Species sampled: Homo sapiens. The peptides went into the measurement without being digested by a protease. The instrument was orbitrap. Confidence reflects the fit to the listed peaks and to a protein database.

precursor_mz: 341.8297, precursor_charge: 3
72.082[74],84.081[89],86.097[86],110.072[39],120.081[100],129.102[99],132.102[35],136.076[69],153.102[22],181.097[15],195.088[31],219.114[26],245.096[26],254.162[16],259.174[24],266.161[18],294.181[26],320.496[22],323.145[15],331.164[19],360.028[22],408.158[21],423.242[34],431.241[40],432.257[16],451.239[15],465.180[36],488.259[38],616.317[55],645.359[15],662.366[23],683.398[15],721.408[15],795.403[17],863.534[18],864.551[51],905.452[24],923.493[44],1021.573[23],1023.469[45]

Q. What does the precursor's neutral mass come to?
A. Take the m/z, subtract 1.00728, multiply what remains by 3, and you get 1022.467 Da.

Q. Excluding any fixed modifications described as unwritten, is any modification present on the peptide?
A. Yes, the following: oxidation on M2.

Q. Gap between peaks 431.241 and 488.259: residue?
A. The spacing of 57.018 matches glycine (G), whose residue mass is 57.021.

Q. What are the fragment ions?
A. 84.081 (imm K-NH3) | 110.072 (imm H) | 120.081 (imm F) | 136.076 (imm Y) | 181.097 (b2-CH4SO) | 245.096 (b2) | 294.181 (y2) | 320.496 (parent-CH4SO(3+)) | 323.145 (internal GAGH) | 408.158 (b3) | 431.241 (y3) | 465.180 (b4) | 488.259 (y4) | 616.317 (y6) | 1023.469 (parent)

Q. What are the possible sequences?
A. PM(ox)YGAGHKF
Assignment confidence: very high, 99%
Next best: n/a

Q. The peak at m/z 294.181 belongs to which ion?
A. m/z 294.181, ion y2, the last 2 residues (KF), charge 1+.

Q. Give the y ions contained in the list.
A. y2, y3, y4 and y6.

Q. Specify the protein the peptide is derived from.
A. Dual E2 ubiquitin-conjugating enzyme/E3 ubiquitin-protein ligase BIRC6 (BIRC6, Q9NR09), residues 3847 to 3855.

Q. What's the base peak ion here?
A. Peak at m/z 120.081, assigned imm F: the immonium ion of phenylalanine.